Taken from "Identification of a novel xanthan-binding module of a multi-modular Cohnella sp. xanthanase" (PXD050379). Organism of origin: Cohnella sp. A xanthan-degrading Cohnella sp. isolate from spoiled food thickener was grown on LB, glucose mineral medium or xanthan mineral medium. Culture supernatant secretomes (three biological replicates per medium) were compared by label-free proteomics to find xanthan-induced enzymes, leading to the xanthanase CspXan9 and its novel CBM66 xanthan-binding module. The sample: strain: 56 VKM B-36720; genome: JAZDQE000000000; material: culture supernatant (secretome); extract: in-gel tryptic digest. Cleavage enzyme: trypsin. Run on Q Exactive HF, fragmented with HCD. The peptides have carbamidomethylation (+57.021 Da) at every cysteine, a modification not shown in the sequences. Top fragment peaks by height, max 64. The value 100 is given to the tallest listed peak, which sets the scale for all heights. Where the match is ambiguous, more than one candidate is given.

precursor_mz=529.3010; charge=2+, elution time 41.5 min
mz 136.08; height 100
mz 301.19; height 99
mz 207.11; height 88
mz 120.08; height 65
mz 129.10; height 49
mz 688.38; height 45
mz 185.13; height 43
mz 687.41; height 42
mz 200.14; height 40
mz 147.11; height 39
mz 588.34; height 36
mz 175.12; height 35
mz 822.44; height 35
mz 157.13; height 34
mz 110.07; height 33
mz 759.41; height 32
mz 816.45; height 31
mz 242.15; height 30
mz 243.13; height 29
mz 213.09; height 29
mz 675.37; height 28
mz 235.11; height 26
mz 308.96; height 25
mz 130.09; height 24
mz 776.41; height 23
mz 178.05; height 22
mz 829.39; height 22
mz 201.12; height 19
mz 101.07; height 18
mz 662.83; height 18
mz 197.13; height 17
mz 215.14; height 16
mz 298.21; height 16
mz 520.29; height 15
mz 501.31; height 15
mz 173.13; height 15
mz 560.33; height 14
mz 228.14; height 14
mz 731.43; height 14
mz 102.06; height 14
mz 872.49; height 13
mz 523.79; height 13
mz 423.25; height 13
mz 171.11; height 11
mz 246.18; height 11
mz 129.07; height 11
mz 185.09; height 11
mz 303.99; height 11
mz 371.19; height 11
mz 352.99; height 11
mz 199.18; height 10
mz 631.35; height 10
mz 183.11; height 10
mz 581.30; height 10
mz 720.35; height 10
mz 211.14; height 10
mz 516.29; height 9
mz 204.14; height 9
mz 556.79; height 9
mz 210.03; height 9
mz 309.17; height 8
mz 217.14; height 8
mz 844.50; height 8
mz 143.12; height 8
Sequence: GALEVSSLPGK
Confidence: very high
Next best: none
Elemental formula: C46H80N12O16
Calculated monoisotopic mass: 1056.5815 Da
Precursor mass error: +5.6 ppm
Share of listed intensity explained: 28%
Observed mass: 1056.587 Da
What each peak is:
147.11 → y1
204.14 → y2
301.19 → y3
588.34 → y6
687.41 → y7
816.45 → y8
129.07 → b2
242.15 → b3
371.19 → b4
129.10 → y1-H2O
130.09 → y1-NH3
101.07 → a2
520.29 → precursor-H2O(2+)
102.06 → immonium E